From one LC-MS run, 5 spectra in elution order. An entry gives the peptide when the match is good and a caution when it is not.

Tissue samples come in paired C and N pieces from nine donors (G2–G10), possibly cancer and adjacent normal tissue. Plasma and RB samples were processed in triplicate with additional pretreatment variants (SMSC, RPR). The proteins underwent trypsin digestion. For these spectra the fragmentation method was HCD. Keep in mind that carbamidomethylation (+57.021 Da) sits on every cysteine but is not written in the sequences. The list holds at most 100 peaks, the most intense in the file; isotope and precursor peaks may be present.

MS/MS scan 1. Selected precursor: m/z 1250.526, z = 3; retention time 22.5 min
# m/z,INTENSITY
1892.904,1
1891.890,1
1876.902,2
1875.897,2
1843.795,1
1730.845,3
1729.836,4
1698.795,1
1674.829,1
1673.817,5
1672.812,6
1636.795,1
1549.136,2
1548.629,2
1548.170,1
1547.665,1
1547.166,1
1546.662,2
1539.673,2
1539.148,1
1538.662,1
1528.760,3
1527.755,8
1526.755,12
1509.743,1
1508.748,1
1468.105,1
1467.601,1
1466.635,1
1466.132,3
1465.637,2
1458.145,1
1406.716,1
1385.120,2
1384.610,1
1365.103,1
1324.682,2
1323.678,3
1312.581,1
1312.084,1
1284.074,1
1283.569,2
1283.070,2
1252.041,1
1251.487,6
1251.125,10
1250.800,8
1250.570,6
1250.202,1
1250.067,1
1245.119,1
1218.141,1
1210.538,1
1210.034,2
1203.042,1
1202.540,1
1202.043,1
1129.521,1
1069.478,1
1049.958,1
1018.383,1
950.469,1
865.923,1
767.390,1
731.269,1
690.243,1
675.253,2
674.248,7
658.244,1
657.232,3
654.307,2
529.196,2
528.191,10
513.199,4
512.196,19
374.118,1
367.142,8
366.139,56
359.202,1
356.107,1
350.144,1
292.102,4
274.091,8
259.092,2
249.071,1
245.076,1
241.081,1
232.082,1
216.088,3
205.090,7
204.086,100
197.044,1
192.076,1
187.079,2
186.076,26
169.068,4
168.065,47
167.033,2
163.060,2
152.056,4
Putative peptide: no peptide assigned

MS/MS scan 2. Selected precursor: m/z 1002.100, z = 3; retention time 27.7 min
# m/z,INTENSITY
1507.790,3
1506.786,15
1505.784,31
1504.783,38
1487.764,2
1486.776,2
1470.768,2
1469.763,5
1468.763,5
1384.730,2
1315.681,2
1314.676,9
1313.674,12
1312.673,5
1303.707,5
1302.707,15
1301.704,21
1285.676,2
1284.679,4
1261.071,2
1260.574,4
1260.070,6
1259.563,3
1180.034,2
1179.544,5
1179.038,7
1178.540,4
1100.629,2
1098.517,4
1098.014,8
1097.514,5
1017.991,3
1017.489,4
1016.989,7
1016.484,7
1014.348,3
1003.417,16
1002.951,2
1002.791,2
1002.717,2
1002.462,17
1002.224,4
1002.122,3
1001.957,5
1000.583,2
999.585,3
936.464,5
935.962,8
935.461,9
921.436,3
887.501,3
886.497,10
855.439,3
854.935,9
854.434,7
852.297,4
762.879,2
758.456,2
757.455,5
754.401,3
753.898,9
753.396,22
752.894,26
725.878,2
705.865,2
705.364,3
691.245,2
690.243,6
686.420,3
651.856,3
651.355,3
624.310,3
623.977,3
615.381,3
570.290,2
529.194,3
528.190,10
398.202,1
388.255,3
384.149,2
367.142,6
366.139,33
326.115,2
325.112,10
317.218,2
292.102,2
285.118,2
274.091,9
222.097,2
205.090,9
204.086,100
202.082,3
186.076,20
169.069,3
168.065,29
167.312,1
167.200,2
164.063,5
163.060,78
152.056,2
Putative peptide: NSTIEAANLAGLK carrying about 1703 Da of N-glycan of unsettled composition, probability 0.90
Ion assignments:
  204.086 HexNAc
  1504.783 Y1
  366.139 HexHexNAc
  1505.784 Y1 M+1
  168.065 HexNAc-2H2O
  752.894 Y1^2+
  753.396 Y1^2+ M+1
  1301.704 Y0
  186.076 HexNAc-H2O
  1302.707 Y0 M+1
  1506.786 Y1 M+2
  886.497 y9
  528.190 Hex2HexNAc
  753.898 Y1^2+ M+2
  205.090 HexNAc M+1
  854.935 Y2^2+ M+1
  935.461 Y3^2+
  935.962 Y3^2+ M+1
  1098.014 Y5^2+ M+1
  854.434 Y2^2+
  1016.484 Y4^2+
  1016.989 Y4^2+ M+1
  367.142 HexHexNAc M+1
  757.455 y8
  1303.707 Y0 M+2
  1097.514 Y5^2+
  936.464 Y3^2+ M+2
  1017.489 Y4^2+ M+2
  1098.517 Y5^2+ M+2
  1507.790 Y1 M+3
  887.501 y9 M+1
  651.355 Y0^2+
  615.381 y6
  623.977 Y3^3+
  388.255 y4
  529.194 Hex2HexNAc M+1
  686.420 y7
  169.069 HexNAc-2H2O M+1
  754.401 Y1^2+ M+3
  855.439 Y2^2+ M+2
  1017.991 Y4^2+ M+3
  999.585 y10
  624.310 Y3^3+ M+1
  651.856 Y0^2+ M+1
  202.082 b2
  1000.583 y10 M+1
  758.456 y8 M+1
  285.118 b3-18
  317.218 y3
  1100.629 y11
  398.202 b4-18

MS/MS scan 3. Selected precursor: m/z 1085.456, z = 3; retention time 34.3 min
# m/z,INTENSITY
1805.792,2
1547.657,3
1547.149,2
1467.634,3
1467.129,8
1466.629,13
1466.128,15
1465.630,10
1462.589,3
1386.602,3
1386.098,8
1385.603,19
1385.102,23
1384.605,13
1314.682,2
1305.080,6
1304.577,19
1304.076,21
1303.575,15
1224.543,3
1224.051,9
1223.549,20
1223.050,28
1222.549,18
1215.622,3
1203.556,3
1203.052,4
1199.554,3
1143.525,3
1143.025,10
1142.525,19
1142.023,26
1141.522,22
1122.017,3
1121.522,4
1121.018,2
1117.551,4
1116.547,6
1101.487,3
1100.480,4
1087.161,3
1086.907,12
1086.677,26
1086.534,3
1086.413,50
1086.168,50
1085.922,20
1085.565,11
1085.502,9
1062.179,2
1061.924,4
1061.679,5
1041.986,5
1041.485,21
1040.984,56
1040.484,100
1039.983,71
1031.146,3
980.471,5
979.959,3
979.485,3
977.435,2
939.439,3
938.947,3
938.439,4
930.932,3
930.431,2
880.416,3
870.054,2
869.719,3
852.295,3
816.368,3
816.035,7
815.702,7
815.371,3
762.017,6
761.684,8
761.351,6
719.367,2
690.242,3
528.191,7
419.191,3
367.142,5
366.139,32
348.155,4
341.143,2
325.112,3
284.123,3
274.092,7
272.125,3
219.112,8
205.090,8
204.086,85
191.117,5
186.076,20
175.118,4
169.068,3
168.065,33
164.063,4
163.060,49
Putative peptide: FAEAACDVVHVMLNGSR, glycosylated (about 1378 Da of glycan, composition uncertain), probability 0.90
Ion assignments:
  1040.484 Y1^2+ M+1
  204.086 HexNAc
  1039.983 Y1^2+
  1040.984 Y1^2+ M+2
  168.065 HexNAc-2H2O
  366.139 HexHexNAc
  1223.050 Y3^2+ M+1
  1142.023 Y2^2+ M+1
  1385.102 Y5^2+ M+1
  1141.522 Y2^2+
  1304.076 Y4^2+ M+1
  1041.485 Y1^2+ M+3
  186.076 HexNAc-H2O
  1223.549 Y3^2+ M+2
  1142.525 Y2^2+ M+2
  1385.603 Y5^2+ M+2
  1304.577 Y4^2+ M+2
  1222.549 Y3^2+
  1303.575 Y4^2+
  1384.605 Y5^2+
  1143.025 Y2^2+ M+3
  1224.051 Y3^2+ M+3
  1386.098 Y5^2+ M+3
  761.684 Y2^3+ M+1
  219.112 b2
  205.090 HexNAc M+1
  815.702 Y3^3+ M+1
  816.035 Y3^3+ M+2
  528.191 Hex2HexNAc
  1305.080 Y4^2+ M+3
  761.351 Y2^3+
  762.017 Y2^3+ M+2
  191.117 a2
  367.142 HexHexNAc M+1
  175.118 y1
  348.155 b3
  1100.480 b10
  938.439 Y0^2+
  815.371 Y3^3+
  1199.554 b11
  1101.487 b10 M+1
  938.947 Y0^2+ M+1
  169.068 HexNAc-2H2O M+1
  816.368 Y3^3+ M+3
  419.191 b4
  272.125 int(AEA)

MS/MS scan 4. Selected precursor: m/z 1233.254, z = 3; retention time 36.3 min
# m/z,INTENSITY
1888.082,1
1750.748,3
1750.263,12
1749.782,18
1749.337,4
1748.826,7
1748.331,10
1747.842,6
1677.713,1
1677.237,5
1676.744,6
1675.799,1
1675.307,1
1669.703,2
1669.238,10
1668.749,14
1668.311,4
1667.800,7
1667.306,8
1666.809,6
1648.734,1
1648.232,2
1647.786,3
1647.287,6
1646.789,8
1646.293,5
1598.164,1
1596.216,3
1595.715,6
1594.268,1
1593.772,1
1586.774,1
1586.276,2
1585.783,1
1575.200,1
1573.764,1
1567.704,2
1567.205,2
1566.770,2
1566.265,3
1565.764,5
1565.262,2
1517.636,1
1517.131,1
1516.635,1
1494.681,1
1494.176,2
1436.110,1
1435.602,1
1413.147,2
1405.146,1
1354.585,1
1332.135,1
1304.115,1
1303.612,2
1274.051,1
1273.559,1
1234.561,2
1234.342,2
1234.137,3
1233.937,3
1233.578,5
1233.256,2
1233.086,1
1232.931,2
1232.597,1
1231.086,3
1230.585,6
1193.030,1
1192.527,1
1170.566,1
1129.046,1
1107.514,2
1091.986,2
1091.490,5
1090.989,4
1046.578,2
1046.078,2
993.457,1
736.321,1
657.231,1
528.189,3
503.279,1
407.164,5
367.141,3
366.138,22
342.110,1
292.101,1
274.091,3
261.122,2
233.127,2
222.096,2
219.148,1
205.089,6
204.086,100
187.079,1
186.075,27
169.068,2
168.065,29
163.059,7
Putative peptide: unidentified

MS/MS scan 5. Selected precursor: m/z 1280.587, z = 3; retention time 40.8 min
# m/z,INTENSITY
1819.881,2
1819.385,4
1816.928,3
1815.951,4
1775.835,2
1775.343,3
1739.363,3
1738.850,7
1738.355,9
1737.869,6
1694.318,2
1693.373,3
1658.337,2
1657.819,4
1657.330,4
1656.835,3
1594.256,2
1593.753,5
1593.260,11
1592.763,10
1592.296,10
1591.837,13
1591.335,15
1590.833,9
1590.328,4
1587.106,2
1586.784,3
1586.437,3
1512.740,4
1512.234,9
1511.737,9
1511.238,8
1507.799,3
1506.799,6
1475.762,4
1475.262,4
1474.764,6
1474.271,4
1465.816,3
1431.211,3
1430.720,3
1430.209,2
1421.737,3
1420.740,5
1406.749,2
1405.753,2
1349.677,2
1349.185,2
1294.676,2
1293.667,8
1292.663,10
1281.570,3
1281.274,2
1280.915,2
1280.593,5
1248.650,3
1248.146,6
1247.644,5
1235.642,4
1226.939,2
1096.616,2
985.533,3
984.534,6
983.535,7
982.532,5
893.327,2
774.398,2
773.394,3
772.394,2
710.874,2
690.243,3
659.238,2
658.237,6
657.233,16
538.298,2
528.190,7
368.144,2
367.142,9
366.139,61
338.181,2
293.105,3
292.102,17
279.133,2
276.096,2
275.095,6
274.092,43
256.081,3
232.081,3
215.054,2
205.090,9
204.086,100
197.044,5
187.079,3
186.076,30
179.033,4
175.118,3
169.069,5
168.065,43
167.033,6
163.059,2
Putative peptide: VSVNTAN(HexNAc3Hex4NeuAc1)VTLGPQLMEVTVYR, probability 0.90
Molecular formula: C159H263N31O75S; Calculated mass: 3838.7439 Da; Intensity explained: 65%; Bonds covered: 7 of 20; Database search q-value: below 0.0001
Ion assignments:
  204.086 HexNAc
  366.139 HexHexNAc
  168.065 HexNAc-2H2O
  274.092 NeuAc-H2O
  186.076 HexNAc-H2O
  292.102 NeuAc
  657.233 HexHexNAcNeuAc
  1292.663 y11
  1511.737 Y4^2+ M+1
  205.090 HexNAc M+1
  1512.234 Y4^2+ M+2
  367.142 HexHexNAc M+1
  1511.238 Y4^2+
  1293.667 y11 M+1
  528.190 Hex2HexNAc
  1248.146 Y1^2+ M+1
  275.095 NeuAc-H2O M+1
  658.237 HexHexNAcNeuAc M+1
  1506.799 y13
  1280.593 p^3+
  1247.644 Y1^2+
  169.069 HexNAc-2H2O M+1
  1235.642 y10
  1512.740 Y4^2+ M+3
  293.105 NeuAc M+1
  1507.799 y13 M+1
  1430.720 Y3^2+ M+1
  1431.211 Y3^2+ M+2
  187.079 HexNAc-H2O M+1
  175.118 y1
  1248.650 Y1^2+ M+2
  1405.753 y12
  338.181 y2
  1294.676 y11 M+2
  276.096 NeuAc-H2O M+2
  1349.185 Y2^2+
  538.298 y4
  1430.209 Y3^2+
  1349.677 Y2^2+ M+1
  368.144 HexHexNAc M+2
  1406.749 y12 M+1
  659.238 HexHexNAcNeuAc M+2